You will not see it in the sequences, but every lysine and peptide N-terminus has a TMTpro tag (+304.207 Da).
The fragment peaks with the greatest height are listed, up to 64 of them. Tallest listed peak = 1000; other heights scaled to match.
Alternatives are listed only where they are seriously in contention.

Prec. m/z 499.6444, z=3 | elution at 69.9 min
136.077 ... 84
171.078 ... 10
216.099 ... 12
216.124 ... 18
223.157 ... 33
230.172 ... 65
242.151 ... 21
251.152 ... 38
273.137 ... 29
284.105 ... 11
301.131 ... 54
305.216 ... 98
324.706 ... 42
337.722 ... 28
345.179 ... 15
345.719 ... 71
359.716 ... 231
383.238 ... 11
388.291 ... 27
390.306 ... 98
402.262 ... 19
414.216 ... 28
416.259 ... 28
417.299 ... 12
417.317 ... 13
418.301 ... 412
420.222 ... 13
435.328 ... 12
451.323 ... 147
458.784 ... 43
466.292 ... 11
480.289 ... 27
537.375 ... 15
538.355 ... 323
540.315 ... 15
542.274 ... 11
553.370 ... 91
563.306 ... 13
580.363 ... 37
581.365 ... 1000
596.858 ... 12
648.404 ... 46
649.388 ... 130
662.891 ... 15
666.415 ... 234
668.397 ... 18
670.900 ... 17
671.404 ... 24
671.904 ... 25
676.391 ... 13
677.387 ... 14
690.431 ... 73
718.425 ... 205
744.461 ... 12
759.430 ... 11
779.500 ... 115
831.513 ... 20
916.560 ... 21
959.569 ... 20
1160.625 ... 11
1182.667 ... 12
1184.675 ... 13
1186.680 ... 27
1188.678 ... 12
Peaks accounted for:
  451.32 y1 +K
  538.36 y2 +S
  666.42 y3 +Q
  779.50 y4 +L
  916.56 y5 +H
  458.78 y5^2
  540.32 y6^2 +Y
  418.30 b1 +I
  581.37 b2 +Y
  718.43 b3 +H
  359.72 b3^2
  831.51 b4 +L
  416.26 b4^2
  959.57 b5 +Q
  480.29 b5^2
  648.40 y3-18
  649.39 y3-17
  324.71 y3-18^2
  390.31 a1
  553.37 a2
  690.43 a3
  216.10 int(QS)
  223.16 int(HL-28)
  242.15 int(LQ)
  251.15 int(HL)
  273.14 int(YH-28)
  301.13 int(YH)
  414.22 int(YHL)
  542.27 int(YHLQ)
  136.08 imm Y
  305.22 intact tag
Rank 1: IYHLQSK, 0.99
Monoisotopic mass: 1495.9008 Da | Protein's organism: Mus musculus | Measured neutral mass: 1495.911 Da | Order not shown by the fragments: none

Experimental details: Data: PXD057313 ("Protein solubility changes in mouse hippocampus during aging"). Organism: Mus musculus. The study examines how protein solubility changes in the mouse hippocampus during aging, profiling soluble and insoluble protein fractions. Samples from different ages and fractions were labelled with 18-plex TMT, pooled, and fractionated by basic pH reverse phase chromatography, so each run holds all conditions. Proteins were proteolysed with trypsin. The measurements used Orbitrap Exploris 480 as the mass spectrometer and HCD for fragmentation.